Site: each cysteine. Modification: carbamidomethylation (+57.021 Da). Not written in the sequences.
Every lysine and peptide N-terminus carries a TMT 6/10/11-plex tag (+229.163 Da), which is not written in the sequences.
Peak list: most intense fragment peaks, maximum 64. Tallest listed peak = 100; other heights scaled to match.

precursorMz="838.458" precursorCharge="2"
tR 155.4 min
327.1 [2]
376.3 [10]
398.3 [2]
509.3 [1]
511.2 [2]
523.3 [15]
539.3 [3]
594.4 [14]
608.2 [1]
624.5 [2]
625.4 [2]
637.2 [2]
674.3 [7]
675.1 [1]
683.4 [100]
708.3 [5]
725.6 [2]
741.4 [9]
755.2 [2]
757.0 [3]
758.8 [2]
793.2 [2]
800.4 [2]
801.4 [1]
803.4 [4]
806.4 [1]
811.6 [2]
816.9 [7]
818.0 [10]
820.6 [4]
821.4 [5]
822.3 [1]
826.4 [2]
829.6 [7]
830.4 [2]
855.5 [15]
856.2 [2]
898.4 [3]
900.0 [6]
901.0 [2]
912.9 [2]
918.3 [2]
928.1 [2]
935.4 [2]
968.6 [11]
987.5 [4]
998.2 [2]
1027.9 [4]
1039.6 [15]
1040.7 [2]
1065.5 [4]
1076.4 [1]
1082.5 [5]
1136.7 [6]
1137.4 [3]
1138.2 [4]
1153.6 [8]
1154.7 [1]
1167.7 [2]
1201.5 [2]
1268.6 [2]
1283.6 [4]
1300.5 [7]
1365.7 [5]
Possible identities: {"YERCLMAFK": "near certain, 99%"}
Formula: C70[13C]8H124N16[15N]2O18S2; Theoretical neutral mass: 1674.8991 Da; Intensity explained: 22%; Bonds covered: 3 of 8; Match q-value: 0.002; Order not fixed by the main ion series: Y1-M6
Fragment matches: 376.3: y1, 523.3: y2, 594.4: y3, 1082.5: b6, 1153.6: b7, 1300.5: b8, 708.3: y4-NH3, 821.4: b4-NH3, 1065.5: b6-NH3, 829.6: parent-H2O(2+), 822.3: b4-NH3 M+1

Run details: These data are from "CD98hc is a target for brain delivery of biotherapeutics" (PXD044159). In terms of species, the sample is from Homo sapiens. enzyme=trypsin. Data were collected with CID fragmentation on Orbitrap Fusion. The fragment scans are low resolution (about ±0.5 m/z).